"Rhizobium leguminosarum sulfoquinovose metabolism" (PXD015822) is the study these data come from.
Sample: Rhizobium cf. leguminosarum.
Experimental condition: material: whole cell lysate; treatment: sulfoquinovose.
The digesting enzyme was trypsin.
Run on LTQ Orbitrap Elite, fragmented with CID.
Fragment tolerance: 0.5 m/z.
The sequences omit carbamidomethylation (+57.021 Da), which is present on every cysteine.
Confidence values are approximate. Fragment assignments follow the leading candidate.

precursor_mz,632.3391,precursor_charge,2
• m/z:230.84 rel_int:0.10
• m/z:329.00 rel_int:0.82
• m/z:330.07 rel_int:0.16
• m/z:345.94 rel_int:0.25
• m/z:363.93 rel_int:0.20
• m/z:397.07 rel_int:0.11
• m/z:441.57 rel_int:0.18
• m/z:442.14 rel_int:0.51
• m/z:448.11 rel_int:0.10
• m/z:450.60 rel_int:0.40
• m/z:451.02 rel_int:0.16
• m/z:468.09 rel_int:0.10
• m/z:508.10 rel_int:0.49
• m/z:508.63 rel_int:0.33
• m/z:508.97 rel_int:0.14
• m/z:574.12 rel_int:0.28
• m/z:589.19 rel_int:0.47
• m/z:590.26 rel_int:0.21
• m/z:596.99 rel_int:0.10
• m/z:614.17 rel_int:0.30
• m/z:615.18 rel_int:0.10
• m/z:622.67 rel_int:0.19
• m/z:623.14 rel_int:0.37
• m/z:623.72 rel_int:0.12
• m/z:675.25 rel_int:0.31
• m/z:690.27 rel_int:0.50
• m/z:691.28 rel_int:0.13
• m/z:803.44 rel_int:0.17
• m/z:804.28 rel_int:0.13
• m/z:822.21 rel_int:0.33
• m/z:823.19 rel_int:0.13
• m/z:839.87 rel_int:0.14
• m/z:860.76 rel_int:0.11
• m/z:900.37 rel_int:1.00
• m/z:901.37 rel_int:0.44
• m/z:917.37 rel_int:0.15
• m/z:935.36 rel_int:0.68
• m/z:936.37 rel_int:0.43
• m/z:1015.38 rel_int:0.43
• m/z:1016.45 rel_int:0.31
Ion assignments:
- 329.00: y3 +PGR
- 442.14: y4 +L
- 589.19: y5 +F
- 690.27: y6 +T
- 803.44: y7 +L
- 900.37: y8 +P
- 450.60: y8(2+)
- 1015.38: y9 +D
- 508.10: y9(2+)
- 363.93: b3 +FTD
- 574.12: b5 +PL
- 675.25: b6 +T
- 822.21: b7 +F
- 935.36: b8 +L
- 441.57: y8-18(2+)
- 345.94: b3-18
- 917.37: b8-18
- 623.14: precursor-18(2+)
- 590.26: y5 iso1
- 691.28: y6 iso1
- 823.19: b7 iso1
- 901.37: y8 iso1
- 936.37: b8 iso1
- 1016.45: y9 iso1
Top candidate: FTDPLTFLPGR - almost certain
Modified residues: none
Mass error: -1.8 ppm
Backbone bonds with an ion: 7 of 10
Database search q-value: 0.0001
Protein: Cytochrome P450 (HLI17_07155, A0A7Y2W4H1)
Residues: 341-351
Precursor neutral mass: 1262.664 Da